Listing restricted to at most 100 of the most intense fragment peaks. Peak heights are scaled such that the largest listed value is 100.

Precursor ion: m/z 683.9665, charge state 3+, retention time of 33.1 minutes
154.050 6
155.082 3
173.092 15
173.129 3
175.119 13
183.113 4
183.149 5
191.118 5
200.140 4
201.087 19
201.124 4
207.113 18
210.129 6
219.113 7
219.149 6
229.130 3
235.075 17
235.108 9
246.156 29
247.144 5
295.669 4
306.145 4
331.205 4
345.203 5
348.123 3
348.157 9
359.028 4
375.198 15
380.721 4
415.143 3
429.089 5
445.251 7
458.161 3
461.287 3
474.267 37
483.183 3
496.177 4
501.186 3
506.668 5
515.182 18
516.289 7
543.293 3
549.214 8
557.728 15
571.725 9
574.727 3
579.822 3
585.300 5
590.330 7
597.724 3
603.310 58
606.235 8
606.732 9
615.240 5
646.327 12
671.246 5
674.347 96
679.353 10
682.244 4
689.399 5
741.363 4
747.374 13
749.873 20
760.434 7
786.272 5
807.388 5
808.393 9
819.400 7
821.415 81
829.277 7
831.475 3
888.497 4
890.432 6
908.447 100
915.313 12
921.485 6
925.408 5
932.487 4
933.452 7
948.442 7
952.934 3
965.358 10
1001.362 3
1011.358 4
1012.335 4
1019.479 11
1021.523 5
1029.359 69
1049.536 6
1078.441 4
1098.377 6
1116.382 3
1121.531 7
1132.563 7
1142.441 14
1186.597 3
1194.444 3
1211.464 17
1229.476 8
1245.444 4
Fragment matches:
173.092,a2
173.129,internal IS-28
175.119,y1
183.113,internal IS-18
191.118,internal FA-28
201.087,b2
201.124,internal IS
207.113,internal SF-28
219.113,internal FA
229.130,y2-17
235.108,internal SF
246.156,y2
306.145,internal SFA
348.123,b3
348.157,internal FAE
375.198,y3
458.161,b8^2
474.267,y4
496.177,internal HDEN
506.668,b9-17^2
515.182,b9^2
571.725,b10^2
585.300,y5-18
603.310,y5
606.235,b11-18^2
606.732,b11-17^2
615.240,b11^2
671.246,b6
674.347,y6
786.272,b7
821.415,y7
890.432,y8-18
908.447,y8
915.313,b8
925.408,y16^2
965.358,b9-64
1001.362,a9
1012.335,b9-17
1021.523,y9
1029.359,b9
1078.441,b10-64
1142.441,b10
1211.464,b11-18
1229.476,b11
Putative IDs:
1. AEM[Oxidation]GEHDENISFAEVEAR	very high
Modifications: oxidation on M3 | Elemental formula: C84H128N24O34S | Monoisotopic mass: 2048.8745 Da | Error: +1.5 ppm | Bond coverage: 14 of 17 | Protein match: Phosphoribosylaminoimidazole-succinocarboxamide synthase (purC, Q0KE53) | Species: Cupriavidus necator | Precursor neutral mass: 2048.878 Da | Order not shown by the fragments: A1-E2, G4-H6

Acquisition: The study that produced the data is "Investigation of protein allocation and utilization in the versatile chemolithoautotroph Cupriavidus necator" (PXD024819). The material is from Cupriavidus necator H16. Sample details: strain: H16 (DSM 428); genome: GCA_000009285.2; material: whole cells; setting: chemostat steady state; medium: minimal medium, ammonium limitation (fructose carbon source); dilution rate: 0.25 per hour. The sample was digested using trypsin. Spectra were recorded on Q Exactive HF using HCD fragmentation.